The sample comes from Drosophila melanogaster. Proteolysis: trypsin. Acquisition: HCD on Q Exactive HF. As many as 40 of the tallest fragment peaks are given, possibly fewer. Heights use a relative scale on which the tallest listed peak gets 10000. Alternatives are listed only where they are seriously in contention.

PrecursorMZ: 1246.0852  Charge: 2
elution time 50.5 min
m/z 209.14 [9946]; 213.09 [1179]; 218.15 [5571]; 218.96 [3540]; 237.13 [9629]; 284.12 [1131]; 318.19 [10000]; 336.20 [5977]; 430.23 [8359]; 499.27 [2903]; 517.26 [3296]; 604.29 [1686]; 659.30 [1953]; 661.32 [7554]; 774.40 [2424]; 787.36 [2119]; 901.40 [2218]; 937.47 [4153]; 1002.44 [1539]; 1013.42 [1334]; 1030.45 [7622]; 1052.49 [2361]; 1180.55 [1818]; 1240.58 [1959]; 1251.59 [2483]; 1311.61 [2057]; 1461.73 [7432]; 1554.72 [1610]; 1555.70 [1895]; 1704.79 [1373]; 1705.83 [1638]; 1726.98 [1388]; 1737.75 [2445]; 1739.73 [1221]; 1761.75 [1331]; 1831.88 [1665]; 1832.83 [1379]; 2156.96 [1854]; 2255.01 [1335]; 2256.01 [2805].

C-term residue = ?
Lysine [K].

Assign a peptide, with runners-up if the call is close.
HVVYC[Carbamidomethyl]QNEPLAQDYLGSSPDAK
Confidence: almost certain

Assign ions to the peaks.
318.19 → b3-H2O
209.14 → a2
237.13 → b2
430.23 → y4
1030.45 → b8
661.32 → y7
1461.73 → y14
336.20 → b3
218.15 → y2
937.47 → y9
517.26 → y5
499.27 → b4
2256.01 → b20-H2O
1251.59 → y12
774.40 → y8
1052.49 → y10
901.40 → b7
787.36 → b6
1311.61 → b11
1240.58 → b10
659.30 → b5
1180.55 → y11
604.29 → y6
1554.72 → b13
1002.44 → a8
1704.79 → y16
2255.01 → y20
1013.42 → b8-NH3
213.09 → int. PD
284.12 → int. PDA

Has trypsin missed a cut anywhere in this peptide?
There are none.

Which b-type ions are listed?
b2, b3, b4, b5, b6, b7, b8, b10, b11 and b13.

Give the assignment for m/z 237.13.
Peak m/z 237.13 -> b2: the first 2 residues (HV), charge 1+.